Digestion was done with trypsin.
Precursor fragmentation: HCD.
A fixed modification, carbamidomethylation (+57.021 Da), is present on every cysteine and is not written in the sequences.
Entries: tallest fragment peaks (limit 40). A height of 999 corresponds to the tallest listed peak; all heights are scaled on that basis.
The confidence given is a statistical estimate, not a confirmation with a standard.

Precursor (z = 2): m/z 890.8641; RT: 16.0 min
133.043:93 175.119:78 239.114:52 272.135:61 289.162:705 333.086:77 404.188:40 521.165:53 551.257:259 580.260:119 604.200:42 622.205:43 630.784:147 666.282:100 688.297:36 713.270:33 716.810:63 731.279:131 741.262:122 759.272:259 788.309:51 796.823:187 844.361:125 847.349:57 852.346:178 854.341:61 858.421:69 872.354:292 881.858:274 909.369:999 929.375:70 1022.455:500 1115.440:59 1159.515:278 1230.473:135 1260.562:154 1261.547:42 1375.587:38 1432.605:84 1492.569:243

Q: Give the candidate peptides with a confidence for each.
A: STCGDTHLGGEDFDNR (secure)

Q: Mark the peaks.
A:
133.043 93 imm. C(cam)
175.119 78 y1
239.114 52 internal TH
272.135 61 y2-NH3
289.162 705 y2
333.086 77 internal CGD
404.188 40 y3
521.165 53 b5
551.257 259 y4
580.260 119 y10++
604.200 42 b6-H2O
622.205 43 b6
630.784 147 y11++
666.282 100 y5
688.297 36 y12++
713.270 33 none
716.810 63 y13++
731.279 131 a7
741.262 122 b7-H2O
759.272 259 b7
788.309 51 y14-NH3++
796.823 187 y14++
844.361 125 a8
847.349 57 y15++
852.346 178 y7
854.341 61 b8-H2O
858.421 69 none
872.354 292 b8
881.858 274 parent-H2O++
909.369 999 y8
929.375 70 b9
1022.455 500 y9
1115.440 59 b11
1159.515 278 y10
1230.473 135 b12
1260.562 154 y11
1261.547 42 none
1375.587 38 y12
1432.605 84 y13
1492.569 243 b14

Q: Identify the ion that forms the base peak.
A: It is y8 at m/z 909.369: the last 8 residues (GGEDFDNR), charge 1+.

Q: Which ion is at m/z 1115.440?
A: m/z 1115.440 is labelled b11, which refers to the first 11 residues (STCGDTHLGGE), charge 1+.